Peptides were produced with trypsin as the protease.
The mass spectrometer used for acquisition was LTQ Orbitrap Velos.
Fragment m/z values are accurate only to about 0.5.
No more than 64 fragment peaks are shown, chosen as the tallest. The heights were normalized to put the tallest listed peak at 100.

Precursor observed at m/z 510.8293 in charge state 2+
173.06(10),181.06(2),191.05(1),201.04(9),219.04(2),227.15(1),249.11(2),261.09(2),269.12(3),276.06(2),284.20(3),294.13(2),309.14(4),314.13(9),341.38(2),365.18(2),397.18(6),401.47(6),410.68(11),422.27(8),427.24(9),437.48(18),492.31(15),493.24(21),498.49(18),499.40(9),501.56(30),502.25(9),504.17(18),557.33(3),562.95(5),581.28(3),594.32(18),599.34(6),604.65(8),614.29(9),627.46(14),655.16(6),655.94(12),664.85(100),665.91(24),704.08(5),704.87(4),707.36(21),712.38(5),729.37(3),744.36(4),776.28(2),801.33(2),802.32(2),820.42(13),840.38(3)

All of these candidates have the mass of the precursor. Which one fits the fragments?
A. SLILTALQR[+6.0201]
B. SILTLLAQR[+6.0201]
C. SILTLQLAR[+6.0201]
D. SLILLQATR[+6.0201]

It is A, SLILTALQR[+6.0201].

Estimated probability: 99%
Assigned peaks: 173.06 is a2; 181.06 is y1; 201.04 is b2; 309.14 is y2; 314.13 is b3; 410.68 is y7++; 422.27 is y3; 427.24 is b4; 493.24 is y4; 501.56 is prec-H2O++; 581.28 is b6-H2O; 594.32 is y5; 599.34 is b6; 707.36 is y6; 712.38 is b7; 820.42 is y7; 840.38 is b8